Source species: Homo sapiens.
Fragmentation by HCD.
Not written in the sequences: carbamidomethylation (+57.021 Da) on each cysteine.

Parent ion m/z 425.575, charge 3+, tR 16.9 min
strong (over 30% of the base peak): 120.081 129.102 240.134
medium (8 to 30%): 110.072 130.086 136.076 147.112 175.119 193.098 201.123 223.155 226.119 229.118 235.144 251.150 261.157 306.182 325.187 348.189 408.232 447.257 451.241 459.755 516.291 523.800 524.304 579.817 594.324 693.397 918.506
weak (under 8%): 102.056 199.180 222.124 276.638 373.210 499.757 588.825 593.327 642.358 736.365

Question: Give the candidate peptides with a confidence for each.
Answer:
1) VEKPQVFVSNK - 0.99

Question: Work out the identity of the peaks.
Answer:
y1-H2O 129.102
immonium F 120.081
y8 918.506
y5 594.324
y8++ 459.755
y1 147.112
y3 348.189
y4 447.257
internal PQ 226.119
a2 201.123
y1-NH3 130.086
y2 261.157
internal PQV 325.187
y6 693.397
b2 229.118
y8-NH3++ 451.241
y9++ 523.800
y10-NH3++ 579.817
immonium E 102.056